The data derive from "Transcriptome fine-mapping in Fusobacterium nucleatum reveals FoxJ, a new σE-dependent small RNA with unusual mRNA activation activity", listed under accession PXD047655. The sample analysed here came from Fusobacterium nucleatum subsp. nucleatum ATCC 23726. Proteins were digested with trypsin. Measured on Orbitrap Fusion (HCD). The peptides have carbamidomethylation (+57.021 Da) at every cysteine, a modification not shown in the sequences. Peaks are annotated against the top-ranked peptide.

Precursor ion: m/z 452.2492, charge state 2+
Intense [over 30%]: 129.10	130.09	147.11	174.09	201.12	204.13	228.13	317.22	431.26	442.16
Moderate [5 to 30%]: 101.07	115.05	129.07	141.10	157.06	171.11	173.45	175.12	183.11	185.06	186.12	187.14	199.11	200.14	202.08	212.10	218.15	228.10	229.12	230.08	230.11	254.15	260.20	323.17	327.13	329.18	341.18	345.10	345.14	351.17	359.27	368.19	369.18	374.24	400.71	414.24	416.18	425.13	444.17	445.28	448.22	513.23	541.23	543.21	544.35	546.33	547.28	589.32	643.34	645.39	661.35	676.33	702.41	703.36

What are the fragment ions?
{"129.10": "y(1)-H2O", "130.09": "y(1)-NH3", "147.11": "y(1)", "174.09": "a(2)", "185.06": "b(2)-NH3", "186.12": "y(2)-H2O", "202.08": "b(2)", "204.13": "y(2)", "317.22": "y(3)", "329.18": "int(TIN)", "414.24": "y(4)-NH3", "431.26": "y(4)", "544.35": "y(5)", "645.39": "y(6)", "702.41": "y(7)"}

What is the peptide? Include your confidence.
1) NSGTINLGK: confident, 99%
Looks chimeric with: TPNDDVLK [z=2] - b(2) 199.11, y(2) 260.20, y(3) 359.27, b(5) 543.21, y(5) 589.32, y(6) 703.36